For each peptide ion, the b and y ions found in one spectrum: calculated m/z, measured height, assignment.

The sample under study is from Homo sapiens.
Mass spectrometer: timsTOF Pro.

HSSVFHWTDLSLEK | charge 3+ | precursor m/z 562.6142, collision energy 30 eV
276.155 33 = y2
312.130 23 = b3
348.167 39 = b6^2
389.239 31 = y3
411.199 25 = b4
441.206 100 = b7^2
476.271 53 = y4
491.730 55 = b8^2
549.244 47 = b9^2
558.267 41 = b5
564.788 40 = y9^2
589.356 49 = y5
605.786 46 = b10^2
638.322 52 = y10^2
649.302 44 = b11^2
695.326 41 = b6
704.383 41 = y6
731.372 49 = y12^2
774.888 50 = y13^2
805.430 63 = y7
991.509 32 = y8
1097.480 30 = b9

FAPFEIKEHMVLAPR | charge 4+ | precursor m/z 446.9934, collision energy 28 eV
272.172 92 = y2
343.209 63 = y3
412.234 73 = y7^2
456.293 47 = y4
540.803 100 = y9^2
555.361 35 = y5
686.402 46 = y6
735.400 66 = y12^2
757.397 51 = b13^2
819.445 80 = y14^2
823.461 21 = y7
952.503 36 = y8
1080.598 42 = y9

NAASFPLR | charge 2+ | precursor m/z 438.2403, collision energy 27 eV
288.203 100 = y2
344.156 63 = b4
385.256 70 = y3
532.324 35 = y4
619.356 63 = y5
690.393 52 = y6

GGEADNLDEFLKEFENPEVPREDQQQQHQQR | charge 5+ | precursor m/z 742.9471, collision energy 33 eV
244.093 36 = b3
430.157 51 = b5
431.236 43 = y3
476.739 76 = y7^2
568.295 50 = y4
657.284 18 = b7
696.354 39 = y5
789.380 28 = y12^2
824.412 51 = y6
838.914 100 = y13^2
903.435 54 = y14^2
951.962 42 = y15^2
952.471 59 = y7
1008.983 42 = y16^2
1048.422 16 = b10
1211.560 45 = y19^2
1258.582 14 = b22^2
1275.608 41 = y20^2

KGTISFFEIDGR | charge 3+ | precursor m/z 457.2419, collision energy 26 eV
232.140 40 = y2
287.171 40 = b3
347.167 100 = y3
400.255 40 = b4
460.251 73 = y4
487.287 25 = b5
589.294 57 = y5
634.356 77 = b6
736.362 39 = y6
781.424 34 = b7
910.467 23 = b8

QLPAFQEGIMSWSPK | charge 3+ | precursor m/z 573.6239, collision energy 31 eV
242.150 62 = b2
244.166 74 = y2
331.198 92 = y3
339.203 58 = b3
410.240 65 = b4
517.277 34 = y4
557.308 57 = b5
604.309 70 = y5
685.367 100 = b6
735.349 59 = y6
739.361 40 = y13^2
814.409 14 = b7
848.433 60 = y7
871.431 41 = b8
905.455 66 = y8
984.515 33 = b9
1034.498 44 = y9

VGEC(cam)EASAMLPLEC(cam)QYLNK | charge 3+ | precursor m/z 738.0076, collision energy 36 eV
261.156 59 = y2
374.240 53 = y3
446.170 71 = b4
534.263 60 = y8^2
537.303 49 = y4
575.213 39 = b5
582.790 84 = y9^2
639.332 78 = y10^2
646.250 47 = b6
665.362 69 = y5
733.282 45 = b7
740.370 32 = y12^2
804.319 87 = b8
825.392 53 = y6
935.360 80 = b9
954.435 79 = y7
1048.444 95 = b10
1067.519 75 = y8
1164.572 100 = y9
1277.656 29 = y10
1408.696 50 = y11

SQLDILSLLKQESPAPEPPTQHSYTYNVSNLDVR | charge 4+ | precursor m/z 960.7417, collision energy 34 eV
216.098 47 = b2
274.187 89 = y2
329.182 44 = b3
444.209 55 = b4
540.278 40 = y9^2
557.293 61 = b5
620.369 56 = b11^2
670.377 7 = b6
684.890 67 = b12^2
703.373 70 = y6
728.406 77 = b13^2
757.409 53 = b7
776.933 47 = b14^2
802.442 25 = y7
812.451 79 = b15^2
870.493 73 = b8
925.499 73 = b17^2
947.458 59 = y16^2
983.577 42 = b9
995.984 73 = y17^2
1109.032 55 = y19^2
1111.672 20 = b10
1144.551 40 = y20^2
1193.077 100 = y21^2
1365.144 53 = y24^2
1368.773 32 = b12
1455.805 40 = b13
1623.895 32 = b15

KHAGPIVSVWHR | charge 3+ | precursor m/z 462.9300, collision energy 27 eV
266.161 46 = b2
337.198 35 = b3
342.682 61 = y5^2
352.216 15 = b7^2
394.220 84 = b4
498.257 94 = y3
597.326 74 = y4
604.357 70 = b6
629.844 39 = y11^2
684.358 100 = y5
783.426 35 = y6
993.563 14 = y8
1121.621 46 = y10

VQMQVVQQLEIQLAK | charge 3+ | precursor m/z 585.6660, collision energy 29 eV
331.234 27 = y3
359.175 30 = b3
407.755 100 = y7^2
459.293 58 = y4
487.233 43 = b4
535.814 54 = y9^2
572.377 50 = y5
586.302 71 = b5
685.370 84 = b6
701.419 56 = y6
813.429 38 = b7
814.503 62 = y7
828.461 24 = y14^2
941.487 32 = b8
942.562 54 = y8
1054.571 46 = b9
1070.620 21 = y9
1169.689 14 = y10
1396.816 6 = y12

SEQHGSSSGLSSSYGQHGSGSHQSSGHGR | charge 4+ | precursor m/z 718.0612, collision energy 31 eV
364.675 9 = y7^2
513.253 70 = y5
572.747 100 = b12^2
577.258 67 = y12^2
600.285 77 = y6
626.253 56 = b6
713.285 9 = b7
790.335 59 = b16^2
819.859 67 = y16^2
865.402 33 = y8
970.422 62 = b10
1153.509 66 = y12

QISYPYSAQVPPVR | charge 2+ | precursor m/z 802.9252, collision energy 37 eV
468.293 27 = y4
492.245 31 = b4
567.361 60 = y5
695.420 79 = y6
853.489 52 = y8
910.430 16 = b8
1016.552 52 = y9
1038.489 71 = b9
1113.605 100 = y10
1234.610 60 = b11

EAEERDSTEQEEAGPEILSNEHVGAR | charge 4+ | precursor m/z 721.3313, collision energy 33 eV
402.246 44 = y4
435.215 100 = y8^2
652.766 95 = b11^2
689.857 94 = y13^2
717.287 79 = b12^2
725.376 99 = y14^2
789.897 71 = y15^2
854.418 35 = y16^2
869.422 91 = y8
918.380 20 = b8
982.506 67 = y9
1047.422 73 = b9